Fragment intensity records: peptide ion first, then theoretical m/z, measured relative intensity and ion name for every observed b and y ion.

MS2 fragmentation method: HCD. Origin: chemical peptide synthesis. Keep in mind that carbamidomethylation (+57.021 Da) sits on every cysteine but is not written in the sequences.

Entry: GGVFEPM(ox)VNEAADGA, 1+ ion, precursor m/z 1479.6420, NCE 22
[
734.318; 70 (b(7))
833.386; 270 (b(8))
947.429; 90 (b(9))
990.420; 999 (y(10))
1076.472; 230 (b(10))
1119.462; 100 (y(11))
1147.509; 280 (b(11))
1218.546; 270 (b(12))
1266.531; 80 (y(12))
1333.573; 330 (b(13))
1390.594; 60 (b(14))
]

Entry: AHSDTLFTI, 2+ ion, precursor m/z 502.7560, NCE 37
[
132.102; 759 (y(1))
209.103; 999 (b(2))
233.150; 909 (y(2))
296.135; 200 (b(3))
411.162; 250 (b(4))
512.210; 569 (b(5))
625.294; 699 (b(6))
772.362; 160 (b(7))
873.410; 10 (b(8))
]

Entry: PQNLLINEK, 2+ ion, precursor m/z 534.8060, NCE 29
[
147.113; 210 (y(1))
226.119; 699 (b(2))
276.155; 130 (y(2))
340.162; 310 (b(3))
390.198; 410 (y(3))
453.246; 250 (b(4))
503.282; 370 (y(4))
566.330; 220 (b(5))
616.366; 340 (y(5))
679.414; 110 (b(6))
729.451; 260 (y(6))
793.457; 40 (b(7))
843.493; 999 (y(7))
922.499; 40 (b(8))
971.552; 380 (y(8))
]

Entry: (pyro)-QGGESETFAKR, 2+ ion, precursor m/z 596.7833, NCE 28
[
169.061; 80 (b(2))
175.119; 599 (y(1))
226.082; 30 (b(3))
303.214; 330 (y(2))
311.687; 60 (y(5)++)
355.125; 509 (b(4))
374.251; 589 (y(3))
376.208; 90 (y(6)++)
419.725; 949 (y(7)++)
442.157; 300 (b(5))
484.246; 100 (y(8)++)
512.757; 210 (y(9)++)
521.319; 589 (y(4))
541.267; 50 (y(10)++)
571.199; 80 (b(6))
622.367; 999 (y(5))
672.247; 120 (b(7))
751.410; 360 (y(6))
819.316; 10 (b(8))
838.442; 400 (y(7))
890.353; 20 (b(9))
]

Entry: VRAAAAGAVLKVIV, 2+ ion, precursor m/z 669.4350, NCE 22
[
231.170; 10 (y(2))
330.239; 20 (y(3))
384.230; 10 (b(9)++)
440.772; 20 (b(10)++)
458.334; 30 (y(4))
504.819; 90 (b(11)++)
554.353; 999 (b(12)++)
571.418; 20 (y(5))
610.896; 949 (b(13)++)
619.901; 40 (y(13)++)
668.384; 30 (b(8))
767.452; 80 (b(9))
880.536; 120 (b(10))
1008.631; 50 (b(11))
]

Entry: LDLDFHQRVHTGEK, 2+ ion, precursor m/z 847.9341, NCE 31
[
147.113; 105 (y(1))
229.118; 126 (b(2))
276.155; 32 (y(2))
333.177; 231 (y(3))
342.202; 32 (b(3))
434.225; 505 (y(4))
457.229; 137 (b(4))
513.262; 32 (b(8)++)
546.289; 158 (y(9)++)
562.796; 21 (b(9)++)
571.283; 221 (y(5))
604.298; 32 (b(5))
619.823; 683 (y(10)++)
631.325; 137 (b(10)++)
670.352; 116 (y(6))
677.337; 126 (y(11)++)
681.849; 63 (b(11)++)
710.360; 126 (b(12)++)
733.879; 999 (y(12)++)
741.357; 126 (b(6))
774.881; 526 (b(13)++)
791.392; 147 (y(13)++)
826.453; 210 (y(7))
869.415; 74 (b(7))
954.512; 242 (y(8))
1025.516; 168 (b(8))
1091.570; 210 (y(9))
1124.585; 168 (b(9))
1238.639; 74 (y(10))
1261.644; 242 (b(10))
1353.666; 63 (y(11))
1362.691; 32 (b(11))
1466.750; 21 (y(12))
1548.755; 21 (b(13))
]

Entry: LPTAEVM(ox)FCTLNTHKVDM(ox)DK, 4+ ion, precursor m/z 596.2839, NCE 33
[
147.113; 220 (y(1))
211.144; 140 (b(2))
262.140; 110 (y(2))
383.229; 40 (b(4))
409.175; 220 (y(3))
444.716; 130 (y(7)++)
493.231; 50 (y(12)+++)
495.240; 80 (y(8)++)
512.271; 480 (b(5))
524.202; 180 (y(4))
552.261; 529 (y(9)++)
587.288; 100 (b(15)+++)
608.803; 310 (y(10)++)
611.340; 999 (b(6))
623.271; 260 (y(5))
659.327; 749 (y(11)++)
739.342; 639 (y(12)++)
751.365; 220 (y(6))
758.375; 350 (b(7))
812.877; 509 (y(13)++)
886.394; 90 (y(14)++)
888.424; 190 (y(7))
905.444; 90 (b(8))
989.472; 90 (y(8))
1103.515; 150 (y(9))
1216.599; 40 (y(10))
1317.647; 30 (y(11))
]

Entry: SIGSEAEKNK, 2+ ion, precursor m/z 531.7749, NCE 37
[
147.113; 120 (y(1))
201.123; 280 (b(2))
258.145; 170 (b(3))
261.156; 110 (y(2))
295.169; 50 (y(5)++)
389.251; 130 (y(3))
431.717; 210 (y(8)++)
488.259; 80 (y(9)++)
589.330; 120 (y(5))
718.373; 80 (y(6))
805.405; 90 (y(7))
862.427; 999 (y(8))
]

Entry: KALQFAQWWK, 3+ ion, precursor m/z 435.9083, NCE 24
[
147.113; 150 (y(1))
200.139; 20 (b(2))
221.145; 110 (b(4)++)
294.679; 80 (b(5)++)
313.223; 130 (b(3))
324.169; 70 (y(4)++)
330.197; 100 (b(6)++)
333.192; 290 (y(2))
359.687; 50 (y(5)++)
433.221; 20 (y(6)++)
441.282; 739 (b(4))
519.271; 579 (y(3))
588.350; 929 (b(5))
647.330; 999 (y(4))
659.388; 240 (b(6))
718.367; 519 (y(5))
787.446; 90 (b(7))
865.436; 200 (y(6))
973.525; 20 (b(8))
]

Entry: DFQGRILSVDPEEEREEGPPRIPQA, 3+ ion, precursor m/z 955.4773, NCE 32
[
263.103; 10 (b(2))
315.166; 70 (y(3))
625.336; 50 (y(11)++)
689.857; 90 (y(12)++)
754.379; 60 (y(13)++)
778.457; 20 (y(7))
835.478; 60 (y(8))
867.426; 999 (y(15)++)
917.484; 180 (b(8))
964.521; 20 (y(9))
1015.477; 40 (b(17)++)
1016.552; 40 (b(9))
1017.990; 20 (y(18)++)
1043.987; 10 (b(18)++)
1074.532; 20 (y(19)++)
1131.074; 30 (y(20)++)
1131.579; 360 (b(10))
]

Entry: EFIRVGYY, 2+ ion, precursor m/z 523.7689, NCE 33
[
182.081; 999 (y(1))
277.118; 90 (b(2))
345.145; 200 (y(2))
402.166; 20 (y(3))
501.234; 20 (y(4))
546.303; 110 (b(4))
645.372; 30 (b(5))
657.336; 559 (y(5))
702.393; 190 (b(6))
770.420; 659 (y(6))
865.457; 180 (b(7))
917.488; 80 (y(7))
]

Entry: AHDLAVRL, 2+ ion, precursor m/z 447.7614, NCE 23
[
132.102; 150 (y(1))
209.103; 599 (b(2))
288.203; 20 (y(2))
324.130; 160 (b(3))
382.214; 180 (b(7)++)
387.271; 40 (y(3))
412.243; 480 (y(7)++)
437.214; 60 (b(4))
458.309; 110 (y(4))
508.251; 40 (b(5))
571.393; 230 (y(5))
607.320; 20 (b(6))
686.420; 999 (y(6))
763.421; 140 (b(7))
]